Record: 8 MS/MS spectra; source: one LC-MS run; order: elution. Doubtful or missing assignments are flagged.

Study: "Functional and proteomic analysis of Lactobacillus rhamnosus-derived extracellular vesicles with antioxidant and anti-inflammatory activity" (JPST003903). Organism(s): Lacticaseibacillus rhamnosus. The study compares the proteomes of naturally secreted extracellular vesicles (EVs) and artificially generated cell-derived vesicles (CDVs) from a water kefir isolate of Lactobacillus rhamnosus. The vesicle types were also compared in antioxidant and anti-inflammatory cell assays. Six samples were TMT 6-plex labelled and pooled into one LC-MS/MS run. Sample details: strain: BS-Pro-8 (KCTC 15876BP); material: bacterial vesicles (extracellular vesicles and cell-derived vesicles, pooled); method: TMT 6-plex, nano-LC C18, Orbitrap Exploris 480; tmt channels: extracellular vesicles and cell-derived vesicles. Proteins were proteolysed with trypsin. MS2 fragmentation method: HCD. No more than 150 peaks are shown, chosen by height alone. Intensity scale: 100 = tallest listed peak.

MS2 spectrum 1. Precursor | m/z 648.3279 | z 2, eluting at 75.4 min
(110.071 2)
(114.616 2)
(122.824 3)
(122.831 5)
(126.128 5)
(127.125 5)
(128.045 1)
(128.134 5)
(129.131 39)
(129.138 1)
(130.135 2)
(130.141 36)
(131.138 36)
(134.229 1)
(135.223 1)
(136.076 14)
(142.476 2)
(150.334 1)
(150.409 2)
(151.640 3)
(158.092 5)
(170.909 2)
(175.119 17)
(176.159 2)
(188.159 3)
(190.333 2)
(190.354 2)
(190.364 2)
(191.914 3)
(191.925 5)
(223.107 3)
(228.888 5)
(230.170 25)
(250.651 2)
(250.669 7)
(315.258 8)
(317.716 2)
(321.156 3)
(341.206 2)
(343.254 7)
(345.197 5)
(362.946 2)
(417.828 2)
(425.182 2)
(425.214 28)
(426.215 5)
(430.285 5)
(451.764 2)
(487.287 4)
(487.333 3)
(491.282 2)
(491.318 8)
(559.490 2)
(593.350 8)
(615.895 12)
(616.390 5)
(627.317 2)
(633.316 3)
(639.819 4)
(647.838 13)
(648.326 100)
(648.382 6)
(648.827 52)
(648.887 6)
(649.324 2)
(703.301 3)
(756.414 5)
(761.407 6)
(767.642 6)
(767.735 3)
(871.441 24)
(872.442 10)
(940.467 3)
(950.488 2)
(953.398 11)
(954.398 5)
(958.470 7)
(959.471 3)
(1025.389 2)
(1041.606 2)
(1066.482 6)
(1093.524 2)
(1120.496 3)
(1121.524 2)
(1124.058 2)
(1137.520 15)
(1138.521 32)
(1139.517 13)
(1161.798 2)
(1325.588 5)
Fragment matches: 648.326: parent^2+, 648.827: parent^2+ isotope, 129.131: tag reporter, 131.138: tag reporter, 130.141: tag reporter, 425.214: y3, 230.170: whole tag, 871.441: b5, 175.119: y1, 136.076: imm Y, 953.398: y7, 872.442: b5 isotope, 315.258: a1, 593.350: b3, 958.470: b6, 343.254: b1, 128.134: tag reporter, 158.092: y1-NH3, 127.125: tag reporter, 426.215: y3 isotope, 430.285: b2, 954.398: y7 isotope, 756.414: b4, 126.128: tag reporter, 639.819: parent-NH3^2+, 959.471: b6 isotope, 703.301: y5, 940.467: b6-H2O, 321.156: y2-NH3, 649.324: parent^2+ 2nd isotope, 130.135: tag reporter, 129.138: tag reporter
First choice: [TMT6plex]-ISYYDSYR, probability 0.99

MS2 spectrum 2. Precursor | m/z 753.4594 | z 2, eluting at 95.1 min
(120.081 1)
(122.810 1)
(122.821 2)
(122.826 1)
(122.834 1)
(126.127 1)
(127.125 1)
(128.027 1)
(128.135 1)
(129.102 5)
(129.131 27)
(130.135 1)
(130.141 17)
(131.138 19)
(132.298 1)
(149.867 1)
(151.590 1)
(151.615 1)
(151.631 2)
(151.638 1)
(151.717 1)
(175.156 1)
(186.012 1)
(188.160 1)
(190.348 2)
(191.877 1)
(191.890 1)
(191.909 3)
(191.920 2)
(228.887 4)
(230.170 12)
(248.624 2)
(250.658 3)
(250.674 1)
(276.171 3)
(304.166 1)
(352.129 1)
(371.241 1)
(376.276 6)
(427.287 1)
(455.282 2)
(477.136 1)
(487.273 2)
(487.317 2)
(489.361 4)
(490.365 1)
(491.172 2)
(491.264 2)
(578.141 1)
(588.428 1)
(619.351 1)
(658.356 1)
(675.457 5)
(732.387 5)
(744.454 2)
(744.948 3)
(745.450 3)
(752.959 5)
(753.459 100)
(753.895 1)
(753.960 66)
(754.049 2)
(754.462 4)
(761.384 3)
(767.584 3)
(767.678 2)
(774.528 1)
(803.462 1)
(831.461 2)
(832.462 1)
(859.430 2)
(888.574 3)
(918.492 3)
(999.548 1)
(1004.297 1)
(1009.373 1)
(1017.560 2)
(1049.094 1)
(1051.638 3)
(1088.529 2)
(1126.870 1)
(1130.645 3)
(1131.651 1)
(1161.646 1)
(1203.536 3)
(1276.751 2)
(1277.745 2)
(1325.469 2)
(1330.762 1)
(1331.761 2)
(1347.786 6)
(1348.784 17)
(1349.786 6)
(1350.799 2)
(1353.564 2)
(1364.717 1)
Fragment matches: 753.459: parent^2+, 753.960: parent^2+ isotope, 129.131: tag reporter, 131.138: tag reporter, 130.141: tag reporter, 230.170: whole tag, 376.276: y1, 732.387: b4, 675.457: y4, 489.361: y2, 754.462: parent^2+ 2nd isotope, 744.948: parent-NH3^2+, 918.492: b6, 1051.638: y7, 888.574: y6, 745.450: parent-NH3^2+ isotope, 1130.645: b8, 831.461: b5, 455.282: b2, 744.454: parent-H2O^2+, 1017.560: b7, 999.548: b7-H2O, 427.287: a2, 128.135: tag reporter, 774.528: y5, 803.462: a5, 1131.651: b8 isotope, 127.125: tag reporter, 832.462: b5 isotope, 490.365: y2 isotope, 588.428: y3, 130.135: tag reporter, 126.127: tag reporter
First choice: [TMT6plex]-PQYNVSVLK[TMT6plex], probability 0.99

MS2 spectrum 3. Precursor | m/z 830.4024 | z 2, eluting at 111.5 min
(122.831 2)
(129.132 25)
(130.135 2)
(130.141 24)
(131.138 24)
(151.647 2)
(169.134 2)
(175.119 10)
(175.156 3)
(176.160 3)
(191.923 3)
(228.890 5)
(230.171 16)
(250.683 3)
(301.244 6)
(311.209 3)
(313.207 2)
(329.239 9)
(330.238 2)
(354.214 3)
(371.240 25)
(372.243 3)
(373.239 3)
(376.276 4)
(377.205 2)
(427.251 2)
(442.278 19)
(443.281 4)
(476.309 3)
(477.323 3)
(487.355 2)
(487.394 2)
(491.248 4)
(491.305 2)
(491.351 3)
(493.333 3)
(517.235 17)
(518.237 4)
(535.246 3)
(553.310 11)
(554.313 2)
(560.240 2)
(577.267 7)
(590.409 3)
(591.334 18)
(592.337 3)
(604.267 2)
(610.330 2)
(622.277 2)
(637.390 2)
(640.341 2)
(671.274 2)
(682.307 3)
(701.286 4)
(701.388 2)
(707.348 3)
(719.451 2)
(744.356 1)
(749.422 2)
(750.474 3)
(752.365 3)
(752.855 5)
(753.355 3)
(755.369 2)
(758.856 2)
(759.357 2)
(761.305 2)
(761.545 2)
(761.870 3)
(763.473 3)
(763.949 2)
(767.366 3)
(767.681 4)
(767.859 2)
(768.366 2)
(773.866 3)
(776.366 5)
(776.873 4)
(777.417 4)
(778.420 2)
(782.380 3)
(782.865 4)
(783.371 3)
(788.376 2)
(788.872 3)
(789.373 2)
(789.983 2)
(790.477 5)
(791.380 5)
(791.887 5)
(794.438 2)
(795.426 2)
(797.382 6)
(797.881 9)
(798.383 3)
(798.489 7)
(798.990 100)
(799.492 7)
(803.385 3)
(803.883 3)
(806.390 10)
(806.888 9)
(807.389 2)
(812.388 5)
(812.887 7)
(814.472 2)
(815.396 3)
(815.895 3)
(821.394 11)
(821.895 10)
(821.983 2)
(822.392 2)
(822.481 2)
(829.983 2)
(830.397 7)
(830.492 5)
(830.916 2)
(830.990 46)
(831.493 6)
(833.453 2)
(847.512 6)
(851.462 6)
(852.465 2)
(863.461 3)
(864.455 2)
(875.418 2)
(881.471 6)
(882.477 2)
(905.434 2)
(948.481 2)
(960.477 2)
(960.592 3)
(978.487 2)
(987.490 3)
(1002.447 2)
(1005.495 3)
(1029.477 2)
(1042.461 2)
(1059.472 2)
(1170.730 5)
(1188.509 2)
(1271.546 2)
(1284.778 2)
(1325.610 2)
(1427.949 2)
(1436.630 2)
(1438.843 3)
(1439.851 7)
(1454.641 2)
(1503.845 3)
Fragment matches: 371.240: y3, 129.132: tag reporter, 131.138: tag reporter, 130.141: tag reporter, 442.278: y4, 591.334: b3, 230.171: whole tag, 821.394: parent-H2O^2+, 175.119: y1, 821.895: parent-H2O^2+ isotope, 329.239: b1, 577.267: y5-H2O, 830.397: parent^2+, 301.244: a1, 777.417: b4, 443.281: y4 isotope, 476.309: b2, 372.243: y3 isotope, 592.337: b3 isotope, 682.307: y6, 354.214: y3-NH3, 822.392: parent-H2O^2+ 2nd isotope, 978.487: b6, 778.420: b4 isotope, 960.477: b6-H2O, 749.422: a4, 130.135: tag reporter, 1271.546: b9-H2O
First choice: [TMT6plex]-VFDWSNSEAPVR, carrying an aluminium ion in place of three protons (+23.958 Da) at an undetermined site, probability 0.90

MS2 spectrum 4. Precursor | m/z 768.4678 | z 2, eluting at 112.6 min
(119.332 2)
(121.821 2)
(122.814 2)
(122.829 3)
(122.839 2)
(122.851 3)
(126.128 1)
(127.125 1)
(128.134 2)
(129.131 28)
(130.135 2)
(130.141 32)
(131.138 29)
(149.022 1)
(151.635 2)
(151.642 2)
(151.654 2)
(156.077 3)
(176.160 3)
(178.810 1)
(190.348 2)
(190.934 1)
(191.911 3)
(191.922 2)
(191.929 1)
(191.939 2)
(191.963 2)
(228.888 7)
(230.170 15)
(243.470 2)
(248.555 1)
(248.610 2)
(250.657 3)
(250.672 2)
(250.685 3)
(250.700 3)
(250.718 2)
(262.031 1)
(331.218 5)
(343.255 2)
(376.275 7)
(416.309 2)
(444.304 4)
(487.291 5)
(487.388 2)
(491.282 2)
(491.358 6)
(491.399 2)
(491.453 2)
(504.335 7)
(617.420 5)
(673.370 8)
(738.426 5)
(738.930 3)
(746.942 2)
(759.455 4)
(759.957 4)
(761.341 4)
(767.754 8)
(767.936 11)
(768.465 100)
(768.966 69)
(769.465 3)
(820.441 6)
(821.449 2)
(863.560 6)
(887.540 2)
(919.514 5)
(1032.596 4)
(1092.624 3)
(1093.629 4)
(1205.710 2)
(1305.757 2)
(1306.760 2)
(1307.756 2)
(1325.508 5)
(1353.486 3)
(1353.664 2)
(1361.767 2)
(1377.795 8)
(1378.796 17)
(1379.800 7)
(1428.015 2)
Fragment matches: 768.465: parent^2+, 768.966: parent^2+ isotope, 130.141: tag reporter, 131.138: tag reporter, 129.131: tag reporter, 230.170: whole tag, 673.370: b5, 376.275: y1, 504.335: y2, 863.560: y5, 820.441: b6, 919.514: b7, 617.420: y3, 331.218: b1, 1032.596: b8, 759.957: parent-NH3^2+, 759.455: parent-H2O^2+, 444.304: b2, 1093.629: y8 isotope, 1092.624: y8, 769.465: parent^2+ 2nd isotope, 130.135: tag reporter, 821.449: b6 isotope, 416.309: a2, 128.134: tag reporter, 1205.710: y9, 126.128: tag reporter, 127.125: tag reporter
First choice: [TMT6plex]-TLGGDFVIQK[TMT6plex], probability 0.99

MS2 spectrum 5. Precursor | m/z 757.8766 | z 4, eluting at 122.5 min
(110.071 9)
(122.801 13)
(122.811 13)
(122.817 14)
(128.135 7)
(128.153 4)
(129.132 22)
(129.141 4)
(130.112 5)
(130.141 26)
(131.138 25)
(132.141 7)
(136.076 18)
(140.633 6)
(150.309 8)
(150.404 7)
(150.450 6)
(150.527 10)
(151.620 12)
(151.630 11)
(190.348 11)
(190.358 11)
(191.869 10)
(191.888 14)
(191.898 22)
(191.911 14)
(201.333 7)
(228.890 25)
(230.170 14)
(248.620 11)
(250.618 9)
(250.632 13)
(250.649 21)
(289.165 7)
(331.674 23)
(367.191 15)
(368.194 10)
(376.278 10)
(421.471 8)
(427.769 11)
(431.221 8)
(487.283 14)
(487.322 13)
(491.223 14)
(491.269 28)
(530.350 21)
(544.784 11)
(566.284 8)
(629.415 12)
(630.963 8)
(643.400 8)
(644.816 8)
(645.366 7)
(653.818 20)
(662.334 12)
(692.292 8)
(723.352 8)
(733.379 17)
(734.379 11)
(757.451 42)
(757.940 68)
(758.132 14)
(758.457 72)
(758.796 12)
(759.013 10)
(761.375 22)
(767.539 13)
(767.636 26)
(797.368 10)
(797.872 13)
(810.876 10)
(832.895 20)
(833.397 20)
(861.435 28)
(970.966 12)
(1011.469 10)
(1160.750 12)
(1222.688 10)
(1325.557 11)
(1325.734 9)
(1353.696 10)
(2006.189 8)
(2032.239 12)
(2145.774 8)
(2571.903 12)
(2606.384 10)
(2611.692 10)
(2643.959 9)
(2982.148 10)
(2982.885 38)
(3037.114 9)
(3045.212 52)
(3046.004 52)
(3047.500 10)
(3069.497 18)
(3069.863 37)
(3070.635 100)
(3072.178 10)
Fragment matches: 861.435: b6, 130.141: tag reporter, 131.138: tag reporter, 129.132: tag reporter, 530.350: y3, 832.895: y14^2+, 833.397: y14^2+ isotope, 653.818: y10^2+, 136.076: imm Y, 733.379: b5, 230.170: whole tag, 797.872: y13^2+ isotope, 662.334: b4, 629.415: y4, 970.966: y16^2+, 734.379: b5 isotope, 427.769: y6^2+, 376.278: y1, 797.368: y13^2+, 644.816: y10-H2O^2+, 132.141: tag reporter isotope, 128.135: tag reporter, 129.141: tag reporter
First choice: [TMT6plex]-DM[Oxidation]IGAQLNYLATADENGNPQVGPK[TMT6plex] plus a calcium ion in place of two protons (+37.947 Da), site not determined, probability 0.40; or something else, probability 0.60

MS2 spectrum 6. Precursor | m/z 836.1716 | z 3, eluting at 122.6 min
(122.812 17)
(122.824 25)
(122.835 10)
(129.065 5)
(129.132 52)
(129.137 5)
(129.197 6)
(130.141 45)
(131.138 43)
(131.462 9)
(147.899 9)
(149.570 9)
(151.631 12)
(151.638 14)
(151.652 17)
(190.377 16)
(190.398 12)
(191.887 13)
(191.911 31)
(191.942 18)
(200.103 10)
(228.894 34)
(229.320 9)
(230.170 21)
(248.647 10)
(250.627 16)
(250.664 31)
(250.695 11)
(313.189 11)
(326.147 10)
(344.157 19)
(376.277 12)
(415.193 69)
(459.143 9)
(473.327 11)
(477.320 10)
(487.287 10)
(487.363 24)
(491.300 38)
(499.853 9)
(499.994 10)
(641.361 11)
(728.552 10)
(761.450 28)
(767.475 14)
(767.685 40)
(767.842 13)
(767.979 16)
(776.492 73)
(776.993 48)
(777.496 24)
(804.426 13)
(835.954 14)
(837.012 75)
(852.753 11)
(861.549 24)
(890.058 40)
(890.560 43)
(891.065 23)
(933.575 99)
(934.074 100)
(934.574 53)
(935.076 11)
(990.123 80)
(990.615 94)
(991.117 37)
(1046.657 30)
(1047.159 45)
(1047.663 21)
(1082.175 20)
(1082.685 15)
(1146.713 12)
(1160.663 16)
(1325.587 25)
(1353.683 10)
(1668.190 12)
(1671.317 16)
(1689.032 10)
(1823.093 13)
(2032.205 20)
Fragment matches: 934.074: y17^2+ isotope, 933.575: y17^2+, 990.123: y18^2+, 776.492: y13^2+, 415.193: b4, 934.574: y17^2+ 2nd isotope, 129.132: tag reporter, 776.993: y13^2+ isotope, 1047.159: y19^2+ isotope, 130.141: tag reporter, 890.560: y16^2+ isotope, 131.138: tag reporter, 890.058: y16^2+, 1046.657: y19^2+, 777.496: y13^2+ 2nd isotope, 861.549: y15^2+, 891.065: y16^2+ 2nd isotope, 1047.663: y19^2+ 2nd isotope, 230.170: whole tag, 1082.175: y20^2+, 344.157: b3, 767.979: y13-NH3^2+, 1082.685: y20^2+ isotope, 376.277: y1, 935.076: y17^2+ 3rd isotope, 313.189: QAI internal, 641.361: b6, 326.147: b3-H2O, 200.103: QA internal, 477.320: y2, 129.137: tag reporter
First choice: NTQAIISGGIPATGRPVLLGITK[TMT6plex], probability 0.90

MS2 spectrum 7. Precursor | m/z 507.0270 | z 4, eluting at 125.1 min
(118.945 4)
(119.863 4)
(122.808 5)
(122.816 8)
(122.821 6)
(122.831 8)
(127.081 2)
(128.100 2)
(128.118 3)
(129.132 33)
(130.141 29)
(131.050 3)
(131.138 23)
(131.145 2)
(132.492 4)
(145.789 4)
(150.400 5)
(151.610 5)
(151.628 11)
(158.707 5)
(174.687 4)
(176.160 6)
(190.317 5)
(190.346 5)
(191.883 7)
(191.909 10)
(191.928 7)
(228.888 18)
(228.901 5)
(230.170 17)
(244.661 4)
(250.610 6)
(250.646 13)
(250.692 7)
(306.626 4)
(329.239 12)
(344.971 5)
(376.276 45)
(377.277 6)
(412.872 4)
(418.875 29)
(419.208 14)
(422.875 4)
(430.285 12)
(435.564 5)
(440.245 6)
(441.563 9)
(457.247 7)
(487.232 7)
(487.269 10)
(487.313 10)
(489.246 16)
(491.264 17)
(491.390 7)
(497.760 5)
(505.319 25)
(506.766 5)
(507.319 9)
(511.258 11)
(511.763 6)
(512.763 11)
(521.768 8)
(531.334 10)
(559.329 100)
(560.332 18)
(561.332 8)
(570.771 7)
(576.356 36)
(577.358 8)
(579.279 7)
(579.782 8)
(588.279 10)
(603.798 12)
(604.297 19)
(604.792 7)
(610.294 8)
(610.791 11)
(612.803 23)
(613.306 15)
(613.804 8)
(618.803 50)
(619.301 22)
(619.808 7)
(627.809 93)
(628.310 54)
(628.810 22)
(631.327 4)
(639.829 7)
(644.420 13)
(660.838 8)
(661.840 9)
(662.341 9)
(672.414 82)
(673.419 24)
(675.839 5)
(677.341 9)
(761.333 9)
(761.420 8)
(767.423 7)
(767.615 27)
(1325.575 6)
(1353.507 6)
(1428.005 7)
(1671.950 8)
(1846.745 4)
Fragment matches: 559.329: b3, 627.809: y9^2+, 672.414: b4, 628.310: y9^2+ isotope, 618.803: y9-H2O^2+, 376.276: y1, 576.356: y3, 129.132: tag reporter, 130.141: tag reporter, 505.319: y2, 673.419: b4 isotope, 131.138: tag reporter, 628.810: y9^2+ 2nd isotope, 619.301: y9-H2O^2+ isotope, 560.332: b3 isotope, 230.170: whole tag, 644.420: a4, 329.239: b1, 430.285: b2, 512.763: y7-H2O^2+, 531.334: a3, 677.341: y10^2+, 561.332: b3 2nd isotope, 521.768: y7^2+, 579.782: y8^2+ isotope, 577.358: y3 isotope, 579.279: y8^2+, 570.771: y8-NH3^2+, 619.808: y9-H2O^2+ 2nd isotope, 377.277: y1 isotope, 131.145: tag reporter
First choice: [TMT6plex]-VTELVPDESIVAEK[TMT6plex] plus a calcium ion in place of two protons (+37.947 Da), site not determined, probability 0.90

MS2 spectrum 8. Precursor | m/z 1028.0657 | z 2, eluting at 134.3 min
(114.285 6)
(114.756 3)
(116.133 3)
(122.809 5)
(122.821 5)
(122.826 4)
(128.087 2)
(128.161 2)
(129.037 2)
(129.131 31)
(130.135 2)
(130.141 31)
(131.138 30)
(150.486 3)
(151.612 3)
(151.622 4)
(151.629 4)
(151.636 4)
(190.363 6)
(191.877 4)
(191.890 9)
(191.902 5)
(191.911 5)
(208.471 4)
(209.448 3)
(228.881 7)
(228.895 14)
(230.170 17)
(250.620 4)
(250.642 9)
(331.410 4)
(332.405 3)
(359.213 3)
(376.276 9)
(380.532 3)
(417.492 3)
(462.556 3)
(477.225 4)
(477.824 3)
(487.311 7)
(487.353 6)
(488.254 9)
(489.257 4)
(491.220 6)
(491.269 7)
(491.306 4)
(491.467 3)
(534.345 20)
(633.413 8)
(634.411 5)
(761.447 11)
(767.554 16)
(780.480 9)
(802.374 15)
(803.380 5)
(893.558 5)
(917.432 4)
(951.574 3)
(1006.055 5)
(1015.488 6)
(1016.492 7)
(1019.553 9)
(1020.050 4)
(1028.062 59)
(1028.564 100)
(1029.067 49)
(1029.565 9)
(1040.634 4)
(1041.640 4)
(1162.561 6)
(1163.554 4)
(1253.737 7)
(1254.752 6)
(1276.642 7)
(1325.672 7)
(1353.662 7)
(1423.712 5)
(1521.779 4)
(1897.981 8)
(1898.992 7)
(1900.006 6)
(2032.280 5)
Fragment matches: 1028.564: parent^2+ isotope, 1028.062: parent^2+, 1029.067: parent^2+ 2nd isotope, 129.131: tag reporter, 130.141: tag reporter, 131.138: tag reporter, 534.345: y3, 230.170: whole tag, 802.374: b5, 488.254: b2, 1019.553: parent-NH3^2+, 780.480: y5, 376.276: y1, 1029.565: parent^2+ 3rd isotope, 633.413: y4, 1016.492: b8 isotope, 1253.737: y10, 1015.488: b8, 1162.561: b9, 803.380: b5 isotope, 634.411: y4 isotope, 893.558: y6, 1041.640: y7 isotope, 489.257: b2 isotope, 1040.634: y7, 1521.779: b12, 1020.050: parent-NH3^2+ isotope, 359.213: b1, 130.135: tag reporter
First choice: [TMT6plex]-EEAQN[Deamidated]GGVFLFVGTK[TMT6plex], probability 0.98